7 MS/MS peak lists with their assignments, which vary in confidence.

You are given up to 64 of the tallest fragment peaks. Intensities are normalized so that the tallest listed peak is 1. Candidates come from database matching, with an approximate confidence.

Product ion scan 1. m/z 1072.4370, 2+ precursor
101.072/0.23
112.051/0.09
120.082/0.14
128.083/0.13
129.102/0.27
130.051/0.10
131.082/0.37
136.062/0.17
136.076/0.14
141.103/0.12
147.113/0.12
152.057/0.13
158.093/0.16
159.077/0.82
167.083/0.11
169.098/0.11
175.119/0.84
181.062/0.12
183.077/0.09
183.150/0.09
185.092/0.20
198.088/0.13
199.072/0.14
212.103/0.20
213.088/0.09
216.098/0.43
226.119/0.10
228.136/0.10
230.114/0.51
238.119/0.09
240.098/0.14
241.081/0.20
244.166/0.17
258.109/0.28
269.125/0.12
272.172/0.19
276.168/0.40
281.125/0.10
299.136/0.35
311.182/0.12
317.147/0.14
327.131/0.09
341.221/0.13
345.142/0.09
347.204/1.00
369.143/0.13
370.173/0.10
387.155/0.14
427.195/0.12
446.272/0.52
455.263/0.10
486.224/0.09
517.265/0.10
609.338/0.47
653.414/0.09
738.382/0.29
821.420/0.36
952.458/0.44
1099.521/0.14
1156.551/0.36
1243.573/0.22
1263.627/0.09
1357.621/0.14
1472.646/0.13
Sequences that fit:
  SAASQEDNSGFMT[Phospho]EYVATR, probability 0.99
Intensity explained: 69%
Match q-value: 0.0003
Labelled peaks:
101.072/0.23 imm(Q)
112.051/0.09 n/a
120.082/0.14 imm(F)
128.083/0.13 n/a
129.102/0.27 n/a
130.051/0.10 n/a
131.082/0.37 a2
136.062/0.17 n/a
136.076/0.14 imm(Y)
141.103/0.12 n/a
147.113/0.12 n/a
152.057/0.13 n/a
158.093/0.16 y1-NH3
159.077/0.82 b2
167.083/0.11 n/a
169.098/0.11 n/a
175.119/0.84 y1
181.062/0.12 n/a
183.077/0.09 n/a
183.150/0.09 n/a
185.092/0.20 n/a
198.088/0.13 internal SQ-H2O
199.072/0.14 n/a
212.103/0.20 b3-H2O
213.088/0.09 n/a
216.098/0.43 internal SQ
226.119/0.10 n/a
228.136/0.10 n/a
230.114/0.51 b3
238.119/0.09 n/a
240.098/0.14 internal QE-H2O
241.081/0.20 n/a
244.166/0.17 n/a
258.109/0.28 internal QE
269.125/0.12 n/a
272.172/0.19 n/a
276.168/0.40 y2
281.125/0.10 n/a
299.136/0.35 b4-H2O
311.182/0.12 n/a
317.147/0.14 b4
327.131/0.09 internal SQE-H2O
341.221/0.13 n/a
345.142/0.09 internal SQE
347.204/1.00 y3
369.143/0.13 n/a
370.173/0.10 n/a
387.155/0.14 n/a
427.195/0.12 b5-H2O
446.272/0.52 y4
455.263/0.10 n/a
486.224/0.09 n/a
517.265/0.10 n/a
609.338/0.47 y5
653.414/0.09 n/a
738.382/0.29 y6
821.420/0.36 y7-H3PO4
952.458/0.44 y8-H3PO4
1099.521/0.14 y9-H3PO4
1156.551/0.36 y10-H3PO4
1243.573/0.22 y11-H3PO4
1263.627/0.09 n/a
1357.621/0.14 y12-H3PO4
1472.646/0.13 y13-H3PO4

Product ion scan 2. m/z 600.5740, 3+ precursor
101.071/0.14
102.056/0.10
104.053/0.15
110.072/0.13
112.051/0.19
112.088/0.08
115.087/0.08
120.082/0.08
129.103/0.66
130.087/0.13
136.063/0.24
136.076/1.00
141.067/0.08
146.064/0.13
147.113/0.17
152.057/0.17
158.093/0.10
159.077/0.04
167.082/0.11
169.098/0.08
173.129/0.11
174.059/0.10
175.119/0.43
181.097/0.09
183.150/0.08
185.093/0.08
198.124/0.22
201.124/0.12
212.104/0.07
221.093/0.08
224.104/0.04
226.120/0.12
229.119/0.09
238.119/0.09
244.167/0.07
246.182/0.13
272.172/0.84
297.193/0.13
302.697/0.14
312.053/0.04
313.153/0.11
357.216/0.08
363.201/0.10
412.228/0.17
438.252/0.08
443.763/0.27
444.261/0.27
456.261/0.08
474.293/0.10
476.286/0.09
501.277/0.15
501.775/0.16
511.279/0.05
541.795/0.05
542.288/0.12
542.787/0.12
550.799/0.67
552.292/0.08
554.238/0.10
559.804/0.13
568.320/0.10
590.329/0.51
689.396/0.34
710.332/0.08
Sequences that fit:
  [Acetyl]-MYGTGTGAQT[Phospho]GVTT[Phospho]PR, probability 0.50
  [Acetyl]-MYGTGTGAQT[Phospho]GVT[Phospho]TPR, probability 0.25
The site of the modification is ambiguous.
Labelled peaks (best match):
101.071/0.14 imm(Q)
102.056/0.10 n/a
104.053/0.15 imm(M)
110.072/0.13 n/a
112.051/0.19 n/a
112.088/0.08 imm(R-NH3)
115.087/0.08 n/a
120.082/0.08 n/a
129.103/0.66 n/a
130.087/0.13 n/a
136.063/0.24 n/a
136.076/1.00 imm(Y)
141.067/0.08 n/a
146.064/0.13 a1
147.113/0.17 n/a
152.057/0.17 n/a
158.093/0.10 y1-NH3
159.077/0.04 n/a
167.082/0.11 n/a
169.098/0.08 n/a
173.129/0.11 n/a
174.059/0.10 b1
175.119/0.43 y1
181.097/0.09 n/a
183.150/0.08 n/a
185.093/0.08 n/a
198.124/0.22 n/a
201.124/0.12 n/a
212.104/0.07 n/a
221.093/0.08 n/a
224.104/0.04 n/a
226.120/0.12 n/a
229.119/0.09 n/a
238.119/0.09 n/a
244.167/0.07 n/a
246.182/0.13 n/a
272.172/0.84 y2
297.193/0.13 n/a
302.697/0.14 n/a
312.053/0.04 n/a
313.153/0.11 n/a
357.216/0.08 n/a
363.201/0.10 n/a
412.228/0.17 n/a
438.252/0.08 n/a
443.763/0.27 n/a
444.261/0.27 n/a
456.261/0.08 y4-H3PO4
474.293/0.10 n/a
476.286/0.09 n/a
501.277/0.15 n/a
501.775/0.16 n/a
511.279/0.05 n/a
541.795/0.05 n/a
542.288/0.12 n/a
542.787/0.12 n/a
550.799/0.67 n/a
552.292/0.08 n/a
554.238/0.10 y4
559.804/0.13 n/a
568.320/0.10 n/a
590.329/0.51 n/a
689.396/0.34 n/a
710.332/0.08 y6

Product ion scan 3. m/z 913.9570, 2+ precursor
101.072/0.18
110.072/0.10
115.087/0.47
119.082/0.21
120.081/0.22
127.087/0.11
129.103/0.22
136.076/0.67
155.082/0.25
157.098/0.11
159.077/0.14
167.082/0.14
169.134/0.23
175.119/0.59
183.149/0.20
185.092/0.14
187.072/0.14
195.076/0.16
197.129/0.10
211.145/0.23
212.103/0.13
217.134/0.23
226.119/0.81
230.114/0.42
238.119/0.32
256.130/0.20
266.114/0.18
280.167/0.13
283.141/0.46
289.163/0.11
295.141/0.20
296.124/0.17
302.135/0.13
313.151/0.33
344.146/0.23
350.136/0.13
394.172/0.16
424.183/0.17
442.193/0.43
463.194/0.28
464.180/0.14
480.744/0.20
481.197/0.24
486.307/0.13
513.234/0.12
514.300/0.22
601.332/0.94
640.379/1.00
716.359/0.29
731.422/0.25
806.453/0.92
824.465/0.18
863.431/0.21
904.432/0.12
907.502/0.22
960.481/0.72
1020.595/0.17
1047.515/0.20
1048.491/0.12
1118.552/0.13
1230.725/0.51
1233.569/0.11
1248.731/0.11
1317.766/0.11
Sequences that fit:
  EGPQSPLLTPS[Phospho]PGPLTR, probability 0.85
  EGPQSPLLT[Phospho]PSPGPLTR, probability 0.15
The site of the modification is ambiguous.
Intensity explained: 34%
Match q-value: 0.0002
Labelled peaks (best match):
101.072/0.18 imm(Q)
110.072/0.10 n/a
115.087/0.47 n/a
119.082/0.21 n/a
120.081/0.22 n/a
127.087/0.11 n/a
129.103/0.22 n/a
136.076/0.67 n/a
155.082/0.25 n/a
157.098/0.11 n/a
159.077/0.14 a2
167.082/0.14 n/a
169.134/0.23 n/a
175.119/0.59 y1
183.149/0.20 n/a
185.092/0.14 n/a
187.072/0.14 b2
195.076/0.16 n/a
197.129/0.10 n/a
211.145/0.23 n/a
212.103/0.13 n/a
217.134/0.23 n/a
226.119/0.81 n/a
230.114/0.42 n/a
238.119/0.32 n/a
256.130/0.20 a3
266.114/0.18 b3-H2O
280.167/0.13 n/a
283.141/0.46 internal GPQ
289.163/0.11 n/a
295.141/0.20 internal PQS-H2O
296.124/0.17 n/a
302.135/0.13 n/a
313.151/0.33 internal PQS
344.146/0.23 n/a
350.136/0.13 n/a
394.172/0.16 b4-H2O
424.183/0.17 n/a
442.193/0.43 n/a
463.194/0.28 n/a
464.180/0.14 n/a
480.744/0.20 n/a
481.197/0.24 n/a
486.307/0.13 y4
513.234/0.12 n/a
514.300/0.22 n/a
601.332/0.94 n/a
640.379/1.00 y6
716.359/0.29 n/a
731.422/0.25 n/a
806.453/0.92 y8-H3PO4
824.465/0.18 n/a
863.431/0.21 n/a
904.432/0.12 y8
907.502/0.22 y9-H3PO4
960.481/0.72 n/a
1020.595/0.17 y10-H3PO4
1047.515/0.20 n/a
1048.491/0.12 n/a
1118.552/0.13 y10
1230.725/0.51 y12-H3PO4
1233.569/0.11 n/a
1248.731/0.11 n/a
1317.766/0.11 y13-H3PO4

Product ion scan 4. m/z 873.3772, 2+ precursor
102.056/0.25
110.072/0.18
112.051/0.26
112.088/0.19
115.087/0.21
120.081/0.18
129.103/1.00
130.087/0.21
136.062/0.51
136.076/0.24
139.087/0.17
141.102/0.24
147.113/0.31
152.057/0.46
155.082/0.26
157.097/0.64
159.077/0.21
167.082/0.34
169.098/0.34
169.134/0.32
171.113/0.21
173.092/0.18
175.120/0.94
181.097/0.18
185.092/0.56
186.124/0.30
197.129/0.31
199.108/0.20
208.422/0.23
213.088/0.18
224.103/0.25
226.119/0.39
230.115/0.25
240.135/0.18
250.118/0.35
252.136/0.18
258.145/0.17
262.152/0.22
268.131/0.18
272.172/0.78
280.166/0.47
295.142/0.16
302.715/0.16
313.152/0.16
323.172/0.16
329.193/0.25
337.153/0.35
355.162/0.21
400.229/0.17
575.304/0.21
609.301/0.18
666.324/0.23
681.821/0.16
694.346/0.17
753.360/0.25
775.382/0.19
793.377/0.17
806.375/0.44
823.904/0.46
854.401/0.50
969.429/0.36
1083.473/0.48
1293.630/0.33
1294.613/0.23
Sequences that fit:
  SPTS[Phospho]PLNDTSGPYSSR, probability 0.80
  S[Phospho]PTSPLNDTSGPYSSR, probability 0.05
  SPT[Phospho]SPLNDTSGPYSSR, probability 0.05
The site of the modification is ambiguous.
Labelled peaks (best match):
102.056/0.25 n/a
110.072/0.18 n/a
112.051/0.26 n/a
112.088/0.19 imm(R-NH3)
115.087/0.21 n/a
120.081/0.18 n/a
129.103/1.00 n/a
130.087/0.21 n/a
136.062/0.51 n/a
136.076/0.24 imm(Y)
139.087/0.17 n/a
141.102/0.24 n/a
147.113/0.31 n/a
152.057/0.46 n/a
155.082/0.26 n/a
157.097/0.64 a2
159.077/0.21 n/a
167.082/0.34 b2-H2O
169.098/0.34 n/a
169.134/0.32 n/a
171.113/0.21 n/a
173.092/0.18 n/a
175.120/0.94 y1
181.097/0.18 n/a
185.092/0.56 b2
186.124/0.30 n/a
197.129/0.31 n/a
199.108/0.20 n/a
208.422/0.23 n/a
213.088/0.18 n/a
224.103/0.25 n/a
226.119/0.39 n/a
230.115/0.25 n/a
240.135/0.18 n/a
250.118/0.35 n/a
252.136/0.18 n/a
258.145/0.17 a3
262.152/0.22 y2
268.131/0.18 b3-H2O
272.172/0.78 n/a
280.166/0.47 n/a
295.142/0.16 n/a
302.715/0.16 n/a
313.152/0.16 n/a
323.172/0.16 n/a
329.193/0.25 n/a
337.153/0.35 n/a
355.162/0.21 b4-H3PO4
400.229/0.17 n/a
575.304/0.21 n/a
609.301/0.18 y5
666.324/0.23 y6
681.821/0.16 y13-H3PO4++
694.346/0.17 n/a
753.360/0.25 y7
775.382/0.19 n/a
793.377/0.17 n/a
806.375/0.44 n/a
823.904/0.46 n/a
854.401/0.50 y8
969.429/0.36 y9
1083.473/0.48 y10
1293.630/0.33 n/a
1294.613/0.23 n/a

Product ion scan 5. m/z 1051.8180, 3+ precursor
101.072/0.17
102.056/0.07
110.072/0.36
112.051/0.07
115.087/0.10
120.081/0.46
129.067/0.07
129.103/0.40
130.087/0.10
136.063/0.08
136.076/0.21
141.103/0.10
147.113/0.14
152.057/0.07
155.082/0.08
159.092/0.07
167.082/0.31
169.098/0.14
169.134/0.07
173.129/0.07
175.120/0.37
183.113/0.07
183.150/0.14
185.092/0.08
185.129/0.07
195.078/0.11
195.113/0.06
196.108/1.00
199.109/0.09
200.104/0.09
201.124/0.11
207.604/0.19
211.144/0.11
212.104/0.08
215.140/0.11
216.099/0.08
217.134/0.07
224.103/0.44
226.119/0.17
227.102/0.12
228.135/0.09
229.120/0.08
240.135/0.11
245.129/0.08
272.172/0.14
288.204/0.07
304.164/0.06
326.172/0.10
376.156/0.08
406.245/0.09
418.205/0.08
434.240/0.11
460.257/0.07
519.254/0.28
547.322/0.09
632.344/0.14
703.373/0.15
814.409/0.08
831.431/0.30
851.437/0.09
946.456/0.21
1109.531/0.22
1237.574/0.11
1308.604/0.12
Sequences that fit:
  TS[Phospho]PPLLANWAHFTNNTAQYDQAITNER, probability 0.55
  TSPPLLANWAHFT[Phospho]NNTAQYDQAITNER, probability 0.15
  TSPPLLANWAHFTNNT[Phospho]AQYDQAITNER, probability 0.15
  T[Phospho]SPPLLANWAHFTNNTAQYDQAITNER, probability 0.10
The site of the modification is ambiguous.
Labelled peaks (best match):
101.072/0.17 imm(Q)
102.056/0.07 imm(E)
110.072/0.36 imm(H)
112.051/0.07 n/a
115.087/0.10 n/a
120.081/0.46 imm(F)
129.067/0.07 n/a
129.103/0.40 n/a
130.087/0.10 n/a
136.063/0.08 n/a
136.076/0.21 imm(Y)
141.103/0.10 n/a
147.113/0.14 n/a
152.057/0.07 n/a
155.082/0.08 n/a
159.092/0.07 imm(W)
167.082/0.31 n/a
169.098/0.14 n/a
169.134/0.07 n/a
173.129/0.07 n/a
175.120/0.37 y1
183.113/0.07 n/a
183.150/0.14 n/a
185.092/0.08 n/a
185.129/0.07 n/a
195.078/0.11 n/a
195.113/0.06 n/a
196.108/1.00 n/a
199.109/0.09 n/a
200.104/0.09 n/a
201.124/0.11 n/a
207.604/0.19 n/a
211.144/0.11 n/a
212.104/0.08 n/a
215.140/0.11 n/a
216.099/0.08 n/a
217.134/0.07 n/a
224.103/0.44 n/a
226.119/0.17 n/a
227.102/0.12 n/a
228.135/0.09 n/a
229.120/0.08 n/a
240.135/0.11 n/a
245.129/0.08 n/a
272.172/0.14 n/a
288.204/0.07 n/a
304.164/0.06 y2
326.172/0.10 n/a
376.156/0.08 n/a
406.245/0.09 n/a
418.205/0.08 y3
434.240/0.11 n/a
460.257/0.07 n/a
519.254/0.28 y4
547.322/0.09 n/a
632.344/0.14 y5
703.373/0.15 y6
814.409/0.08 y7-NH3
831.431/0.30 y7
851.437/0.09 n/a
946.456/0.21 y8
1109.531/0.22 y9
1237.574/0.11 y10
1308.604/0.12 y11

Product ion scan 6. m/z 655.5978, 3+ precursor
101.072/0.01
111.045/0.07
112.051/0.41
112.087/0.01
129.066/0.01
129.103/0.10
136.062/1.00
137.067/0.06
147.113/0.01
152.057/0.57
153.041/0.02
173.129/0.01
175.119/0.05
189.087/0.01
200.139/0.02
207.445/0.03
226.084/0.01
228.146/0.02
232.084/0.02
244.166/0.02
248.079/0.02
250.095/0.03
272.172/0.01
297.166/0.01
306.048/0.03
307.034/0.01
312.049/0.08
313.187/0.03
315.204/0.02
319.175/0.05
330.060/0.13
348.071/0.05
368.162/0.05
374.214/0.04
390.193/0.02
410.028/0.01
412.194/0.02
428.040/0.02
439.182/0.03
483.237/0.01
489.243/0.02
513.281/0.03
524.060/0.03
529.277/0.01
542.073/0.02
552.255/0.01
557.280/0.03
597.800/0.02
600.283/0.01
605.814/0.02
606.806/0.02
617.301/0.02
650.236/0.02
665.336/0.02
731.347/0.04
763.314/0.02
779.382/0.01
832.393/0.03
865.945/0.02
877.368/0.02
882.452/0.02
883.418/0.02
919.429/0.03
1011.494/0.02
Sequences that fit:
  RAS[Phospho]DAS[Phospho]INASTNQDAQR, probability 0.90
Intensity explained: 11%
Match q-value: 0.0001
Labelled peaks:
101.072/0.01 imm(Q)
111.045/0.07 n/a
112.051/0.41 n/a
112.087/0.01 imm(R-NH3)
129.066/0.01 n/a
129.103/0.10 n/a
136.062/1.00 n/a
137.067/0.06 n/a
147.113/0.01 n/a
152.057/0.57 n/a
153.041/0.02 n/a
173.129/0.01 n/a
175.119/0.05 y1
189.087/0.01 n/a
200.139/0.02 n/a
207.445/0.03 n/a
226.084/0.01 n/a
228.146/0.02 b2
232.084/0.02 n/a
244.166/0.02 n/a
248.079/0.02 n/a
250.095/0.03 n/a
272.172/0.01 n/a
297.166/0.01 b3-H3PO4
306.048/0.03 n/a
307.034/0.01 n/a
312.049/0.08 n/a
313.187/0.03 n/a
315.204/0.02 n/a
319.175/0.05 n/a
330.060/0.13 n/a
348.071/0.05 n/a
368.162/0.05 n/a
374.214/0.04 y3
390.193/0.02 n/a
410.028/0.01 n/a
412.194/0.02 b4-H3PO4
428.040/0.02 n/a
439.182/0.03 b8-H3PO4++
483.237/0.01 b5-H3PO4
489.243/0.02 y4
513.281/0.03 n/a
524.060/0.03 n/a
529.277/0.01 n/a
542.073/0.02 n/a
552.255/0.01 n/a
557.280/0.03 n/a
597.800/0.02 n/a
600.283/0.01 n/a
605.814/0.02 n/a
606.806/0.02 n/a
617.301/0.02 y5
650.236/0.02 b6-H3PO4
665.336/0.02 n/a
731.347/0.04 y6
763.314/0.02 b7-H3PO4
779.382/0.01 n/a
832.393/0.03 y7
865.945/0.02 n/a
877.368/0.02 b8-H3PO4
882.452/0.02 n/a
883.418/0.02 n/a
919.429/0.03 y8
1011.494/0.02 n/a

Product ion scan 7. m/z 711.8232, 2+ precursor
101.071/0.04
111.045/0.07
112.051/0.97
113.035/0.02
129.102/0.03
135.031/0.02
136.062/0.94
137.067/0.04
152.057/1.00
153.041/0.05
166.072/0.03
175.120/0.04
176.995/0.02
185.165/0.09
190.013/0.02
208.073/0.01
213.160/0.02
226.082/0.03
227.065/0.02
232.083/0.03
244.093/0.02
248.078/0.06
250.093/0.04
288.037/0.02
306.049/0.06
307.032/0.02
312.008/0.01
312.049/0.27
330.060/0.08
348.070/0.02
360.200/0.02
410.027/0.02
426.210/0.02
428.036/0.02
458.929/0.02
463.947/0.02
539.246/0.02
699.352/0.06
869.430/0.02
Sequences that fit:
  VIQDTS[Phospho]PNQNAR, probability 0.50
  VIQDT[Phospho]SPNQNAR, probability 0.40
The site of the modification is ambiguous.
Labelled peaks (best match):
101.071/0.04 imm(Q)
111.045/0.07 n/a
112.051/0.97 n/a
113.035/0.02 n/a
129.102/0.03 n/a
135.031/0.02 n/a
136.062/0.94 n/a
137.067/0.04 n/a
152.057/1.00 n/a
153.041/0.05 n/a
166.072/0.03 n/a
175.120/0.04 y1
176.995/0.02 n/a
185.165/0.09 a2
190.013/0.02 n/a
208.073/0.01 n/a
213.160/0.02 b2
226.082/0.03 n/a
227.065/0.02 n/a
232.083/0.03 n/a
244.093/0.02 n/a
248.078/0.06 n/a
250.093/0.04 n/a
288.037/0.02 n/a
306.049/0.06 n/a
307.032/0.02 n/a
312.008/0.01 n/a
312.049/0.27 n/a
330.060/0.08 n/a
348.070/0.02 n/a
360.200/0.02 y3
410.027/0.02 n/a
426.210/0.02 n/a
428.036/0.02 n/a
458.929/0.02 n/a
463.947/0.02 n/a
539.246/0.02 n/a
699.352/0.06 y6
869.430/0.02 y8-H3PO4

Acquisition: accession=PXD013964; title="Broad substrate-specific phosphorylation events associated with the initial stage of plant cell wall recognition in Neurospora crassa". The sample was sourced from Neurospora crassa. The proteins underwent trypsin digestion. Acquired on Q Exactive.